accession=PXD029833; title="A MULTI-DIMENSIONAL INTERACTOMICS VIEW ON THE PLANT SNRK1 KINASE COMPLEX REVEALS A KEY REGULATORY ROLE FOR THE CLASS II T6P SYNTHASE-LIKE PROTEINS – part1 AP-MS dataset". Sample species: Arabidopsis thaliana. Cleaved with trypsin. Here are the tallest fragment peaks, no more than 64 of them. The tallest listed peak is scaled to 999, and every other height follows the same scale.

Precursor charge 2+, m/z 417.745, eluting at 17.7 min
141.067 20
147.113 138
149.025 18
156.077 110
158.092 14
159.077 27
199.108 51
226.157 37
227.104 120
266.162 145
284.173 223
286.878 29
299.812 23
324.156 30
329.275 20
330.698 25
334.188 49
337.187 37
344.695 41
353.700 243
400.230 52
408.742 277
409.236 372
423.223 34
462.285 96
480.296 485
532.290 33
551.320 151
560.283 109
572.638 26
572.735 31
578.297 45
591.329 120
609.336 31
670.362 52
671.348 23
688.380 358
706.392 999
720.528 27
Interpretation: KPEPVHK
Estimated probability: 0.98
Modifications: none; Bonds covered: 5 of 6; Measured neutral mass: 833.475 Da; Order taken from the database: P4-V5
Fragment assignments: 147.11: y1; 199.11: internal PE-CO; 226.16: b2; 227.10: internal PE; 266.16: y2-H2O; 284.17: y2; 324.16: internal PEP; 334.19: internal PVH; 337.19: b3-H2O; 344.70: b6^2; 353.70: y6^2; 408.74: prec-H2O^2; 409.24: prec-NH3^2; 423.22: internal PEPV; 462.29: y4-H2O; 480.30: y4; 551.32: b5; 560.28: internal PEPVH; 591.33: y5-H2O; 609.34: y5; 671.35: b6-NH3; 688.38: b6; 706.39: y6